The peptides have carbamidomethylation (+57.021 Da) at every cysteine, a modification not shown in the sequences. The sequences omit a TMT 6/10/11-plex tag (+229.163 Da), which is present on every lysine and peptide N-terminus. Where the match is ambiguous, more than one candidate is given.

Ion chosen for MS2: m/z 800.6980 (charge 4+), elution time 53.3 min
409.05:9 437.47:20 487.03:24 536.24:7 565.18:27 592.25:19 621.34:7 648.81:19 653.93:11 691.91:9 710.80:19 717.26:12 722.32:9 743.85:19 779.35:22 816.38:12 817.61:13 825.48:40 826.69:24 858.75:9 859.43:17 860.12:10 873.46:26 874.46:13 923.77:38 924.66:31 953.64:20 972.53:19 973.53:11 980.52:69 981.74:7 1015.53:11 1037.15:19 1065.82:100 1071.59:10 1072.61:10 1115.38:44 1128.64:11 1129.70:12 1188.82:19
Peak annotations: 825.48 = y_5, 923.77 = y_11 2+, 980.52 = y_12 2+ +I, 653.93 = y_12 3+, 710.80 = y_14 3+ +GI, 717.26 = b_5, 816.38 = b_6 +V, 873.46 = b_7 +G, 972.53 = b_8 +V, 1071.59 = b_9 +V, 536.24 = b_9 2+, 1128.64 = b_10 +G, 621.34 = b_11 2+ +I, 874.46 = b_7 iso1, 973.53 = b_8 iso1
What it could be: {"ANNMGVGVVGIIECNFLKPTHNK": 0.99}
PTMs: only the fixed ones
Theoretical neutral mass: 3198.7614 Da
Backbone bonds with an ion: 9 of 22
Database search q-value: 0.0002
Source protein: MORC family CW-type zinc finger protein 3 (MORC3, Q14149)
Position in protein: 336-358
Organism: Homo sapiens
Measured neutral mass: 3198.763 Da

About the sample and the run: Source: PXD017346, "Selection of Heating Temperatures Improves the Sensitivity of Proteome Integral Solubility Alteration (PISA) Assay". Taxonomy: Homo sapiens. Sample details: material: cell line lysate. The protease used was trypsin. Spectra from Orbitrap Fusion, fragmentation method CID. Expect fragment mass errors of up to 0.5 m/z.